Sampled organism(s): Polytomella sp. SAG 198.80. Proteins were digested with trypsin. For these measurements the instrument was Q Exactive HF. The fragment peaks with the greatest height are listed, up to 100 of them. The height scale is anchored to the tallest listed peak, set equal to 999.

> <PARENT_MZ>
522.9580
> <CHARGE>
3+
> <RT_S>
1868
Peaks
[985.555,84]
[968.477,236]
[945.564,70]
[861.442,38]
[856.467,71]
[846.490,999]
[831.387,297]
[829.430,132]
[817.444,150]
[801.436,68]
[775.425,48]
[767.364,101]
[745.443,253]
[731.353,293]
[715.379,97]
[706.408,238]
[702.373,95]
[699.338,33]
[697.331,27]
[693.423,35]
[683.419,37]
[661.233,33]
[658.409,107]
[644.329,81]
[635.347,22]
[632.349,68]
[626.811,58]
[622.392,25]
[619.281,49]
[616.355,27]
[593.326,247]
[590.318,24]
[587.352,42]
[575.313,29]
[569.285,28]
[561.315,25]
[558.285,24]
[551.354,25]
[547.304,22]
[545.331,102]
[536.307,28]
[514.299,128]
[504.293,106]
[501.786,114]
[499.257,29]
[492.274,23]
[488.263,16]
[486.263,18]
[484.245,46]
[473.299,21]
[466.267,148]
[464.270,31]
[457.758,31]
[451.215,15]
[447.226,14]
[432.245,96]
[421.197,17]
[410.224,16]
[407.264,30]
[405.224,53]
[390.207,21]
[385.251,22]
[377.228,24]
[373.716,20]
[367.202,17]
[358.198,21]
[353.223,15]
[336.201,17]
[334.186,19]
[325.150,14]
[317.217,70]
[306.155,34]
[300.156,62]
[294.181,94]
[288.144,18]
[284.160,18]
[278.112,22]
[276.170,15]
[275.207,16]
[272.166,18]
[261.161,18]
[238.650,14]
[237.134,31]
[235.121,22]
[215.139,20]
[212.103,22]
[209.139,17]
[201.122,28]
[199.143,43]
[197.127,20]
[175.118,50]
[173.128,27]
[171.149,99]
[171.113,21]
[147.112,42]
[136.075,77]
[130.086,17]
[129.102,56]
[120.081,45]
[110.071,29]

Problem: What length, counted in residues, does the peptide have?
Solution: The peptide is 14 residues long.

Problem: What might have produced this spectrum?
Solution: APHVVQTQLGEIFK (very strong, 99%)

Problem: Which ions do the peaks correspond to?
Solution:
- imm(H), 110.071
- imm(F), 120.081
- y1-H2O, 129.102
- y1-NH3, 130.086
- y1, 147.112
- y2-H2O, 276.170
- b3-H2O, 288.144
- y2, 294.181
- internal-LGE, 300.156
- b3, 306.155
- internal-PHV, 334.186
- internal-HVV, 336.201
- b7-H2O++, 358.198
- b7++, 367.202
- a4, 377.228
- b4, 405.224
- y3, 407.264
- b5, 504.293
- y4, 536.307
- internal-PHVVQ, 561.315
- y5-H2O, 575.313
- y5, 593.326
- b6, 632.349
- b13-NH3++, 702.373
- y6, 706.408
- b7-H2O, 715.379
- y7-NH3, 817.444

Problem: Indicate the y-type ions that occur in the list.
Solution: y1, y2, y3, y4, y5 and y6.